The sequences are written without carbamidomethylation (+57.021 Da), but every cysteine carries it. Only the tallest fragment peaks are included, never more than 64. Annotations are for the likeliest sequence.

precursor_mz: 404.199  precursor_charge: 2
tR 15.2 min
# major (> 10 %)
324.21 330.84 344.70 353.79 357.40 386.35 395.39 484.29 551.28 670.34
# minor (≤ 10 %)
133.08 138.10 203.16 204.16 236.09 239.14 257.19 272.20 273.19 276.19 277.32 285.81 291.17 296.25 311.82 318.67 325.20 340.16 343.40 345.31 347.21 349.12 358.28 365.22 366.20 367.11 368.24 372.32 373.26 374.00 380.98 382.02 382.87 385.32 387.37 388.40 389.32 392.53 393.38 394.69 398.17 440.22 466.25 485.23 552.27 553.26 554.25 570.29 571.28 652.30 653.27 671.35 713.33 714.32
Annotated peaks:
mz,ion
257.19,y2
385.32,y4
484.29,y5
670.34,y6
324.21,b2
551.28,b5
344.70,b6^2
367.11,y4-18
466.25,y5-18
652.30,y6-18
296.25,a2
395.39,prec-18^2
485.23,y5 13C
552.27,b5 13C
653.27,y6-18 13C
671.35,y6 13C
Possible peptides:
- HWVGAHT, probability 99%
PTMs: none
Formula: C37H50N12O9
Theoretical neutral mass: 806.3824 Da
Precursor neutral mass: 806.383 Da
Peptide ends: one end was not made by the enzyme
Stretches of unproven order: G4-A5

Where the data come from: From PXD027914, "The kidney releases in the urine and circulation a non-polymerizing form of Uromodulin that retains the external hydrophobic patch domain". Taxon: Homo sapiens. The sample: method: Orbitrap Fusion Lumos, chymotrypsin digest, CID. The digest was prepared with chymotrypsin. Fragmentation | CID. Expect fragment mass errors of up to 0.5 m/z.